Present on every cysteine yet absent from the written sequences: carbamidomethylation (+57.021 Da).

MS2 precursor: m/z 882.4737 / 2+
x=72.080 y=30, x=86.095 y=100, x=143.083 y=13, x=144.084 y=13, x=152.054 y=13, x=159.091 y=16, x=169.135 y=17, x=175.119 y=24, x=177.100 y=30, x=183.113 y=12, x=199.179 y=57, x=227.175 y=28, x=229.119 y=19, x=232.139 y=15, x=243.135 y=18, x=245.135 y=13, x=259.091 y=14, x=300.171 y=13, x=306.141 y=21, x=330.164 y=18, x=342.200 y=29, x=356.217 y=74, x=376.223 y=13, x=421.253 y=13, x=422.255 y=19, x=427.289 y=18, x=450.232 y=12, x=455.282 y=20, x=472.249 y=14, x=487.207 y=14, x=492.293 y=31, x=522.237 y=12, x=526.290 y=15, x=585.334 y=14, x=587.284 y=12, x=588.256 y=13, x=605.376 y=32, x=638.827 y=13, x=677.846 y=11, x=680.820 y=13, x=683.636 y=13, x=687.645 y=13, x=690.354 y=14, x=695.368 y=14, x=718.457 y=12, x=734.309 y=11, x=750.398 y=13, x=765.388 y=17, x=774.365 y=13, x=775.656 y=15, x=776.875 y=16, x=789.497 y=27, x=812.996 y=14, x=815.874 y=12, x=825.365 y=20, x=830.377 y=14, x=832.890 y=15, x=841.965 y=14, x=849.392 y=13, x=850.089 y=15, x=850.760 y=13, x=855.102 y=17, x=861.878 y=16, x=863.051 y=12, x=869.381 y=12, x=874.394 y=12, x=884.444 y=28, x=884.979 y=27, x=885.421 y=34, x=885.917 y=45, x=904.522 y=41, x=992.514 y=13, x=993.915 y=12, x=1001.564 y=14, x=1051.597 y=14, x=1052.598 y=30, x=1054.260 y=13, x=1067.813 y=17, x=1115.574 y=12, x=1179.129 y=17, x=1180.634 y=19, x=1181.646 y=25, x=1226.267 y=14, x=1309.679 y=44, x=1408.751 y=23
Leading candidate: LLEVEEFDALIAFVR
Confidence: 0.99
Chemical formula: C83H130N18O24 | Monoisotopic mass: 1762.9505 Da | Bond coverage: 12 of 14 | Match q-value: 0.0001 | Source protein: ATP-dependent RNA helicase DeaD (deaD, A0A7L9G967) | Organism: Pseudomonas taiwanensis | Stretches of unproven order: F13-V14
Fragment matches: 175.119 -> y1+; 421.253 -> y3+; 492.293 -> y4+; 605.376 -> y5+; 718.457 -> y6+; 789.497 -> y7+; 904.522 -> y8+; 1051.597 -> y9+; 1180.634 -> y10+; 1309.679 -> y11+; 1408.751 -> y12+; 227.175 -> b2+; 356.217 -> b3+; 455.282 -> b4+; 695.368 -> b6-H2O+; 199.179 -> a2+; 427.289 -> a4+; 342.200 -> internal-LEV; 72.080 -> imm. V; 86.095 -> imm. L/I; 1181.646 -> y10+ isotope

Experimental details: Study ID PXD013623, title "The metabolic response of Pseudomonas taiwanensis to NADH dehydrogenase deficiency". In terms of species, the sample is from Pseudomonas taiwanensis. Experimental condition: strain: VLB120; material: cells. The protease here was trypsin. Run on 6550 iFunnel Q-TOF LC/MS.